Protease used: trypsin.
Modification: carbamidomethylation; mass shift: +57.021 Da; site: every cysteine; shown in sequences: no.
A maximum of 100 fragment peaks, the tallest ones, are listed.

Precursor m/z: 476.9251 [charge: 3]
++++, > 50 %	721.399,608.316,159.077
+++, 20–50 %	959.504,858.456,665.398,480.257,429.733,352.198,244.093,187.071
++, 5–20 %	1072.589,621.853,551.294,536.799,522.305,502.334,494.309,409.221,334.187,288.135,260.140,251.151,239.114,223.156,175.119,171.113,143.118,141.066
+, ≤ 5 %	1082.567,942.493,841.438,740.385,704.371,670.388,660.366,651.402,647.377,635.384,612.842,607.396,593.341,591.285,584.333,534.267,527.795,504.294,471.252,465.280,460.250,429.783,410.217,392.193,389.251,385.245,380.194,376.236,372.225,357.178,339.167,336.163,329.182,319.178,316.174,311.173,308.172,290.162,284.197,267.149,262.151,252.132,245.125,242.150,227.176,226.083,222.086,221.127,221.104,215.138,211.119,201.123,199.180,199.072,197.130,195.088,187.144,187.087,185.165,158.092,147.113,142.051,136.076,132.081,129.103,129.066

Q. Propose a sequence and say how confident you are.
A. DAGIITHIGAAFSR
Confidence: high
Next best: none found

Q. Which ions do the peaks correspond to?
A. 608.316 (y6) | 159.077 (a2) | 721.399 (y7) | 429.733 (y8++) | 187.071 (b2) | 858.456 (y8) | 244.093 (b3) | 959.504 (y9) | 480.257 (y4) | 352.198 (y7-H2O++) | 239.114 (internal-TH) | 143.118 (internal-GI-CO) | 536.799 (y10++) | 621.853 (y12++) | 551.294 (y5) | 223.156 (internal-HI-CO) | 251.151 (internal-HI) | 175.119 (y1) | 409.221 (y3) | 1072.589 (y10) | 171.113 (internal-GI) | 329.182 (a4) | 129.066 (internal-AG) | 284.197 (internal-GII) | 199.180 (internal-II-CO) | 262.151 (y2) | 465.280 (internal-IITH) | 308.172 (internal-HIG) | 527.795 (y10-H2O++) | 245.125 (y2-NH3) | 357.178 (b4) | 471.252 (precursor-NH3+++) | 215.138 (internal-IT) | 593.341 (y11++) | 385.245 (internal-GIIT) | 211.119 (internal-TH-CO) | 187.144 (internal-IT-CO) | 612.842 (y12-H2O++) | 221.104 (internal-TH-H2O) | 841.438 (y8-NH3) | 392.193 (y3-NH3) | 242.150 (internal-AGI) | 534.267 (y5-NH3) | 704.371 (y7-NH3) | 226.083 (b3-H2O) | 227.176 (internal-II) | 584.333 (y11-H2O++) | 197.130 (internal-IT-H2O) | 158.092 (y1-NH3) | 591.285 (y6-NH3) | 339.167 (b4-H2O) | 267.149 (y5-H2O++)

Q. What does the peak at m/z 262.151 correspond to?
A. At m/z 262.151: y2, corresponding to the last 2 residues (SR), charge 1+.

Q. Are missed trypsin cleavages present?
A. Zero.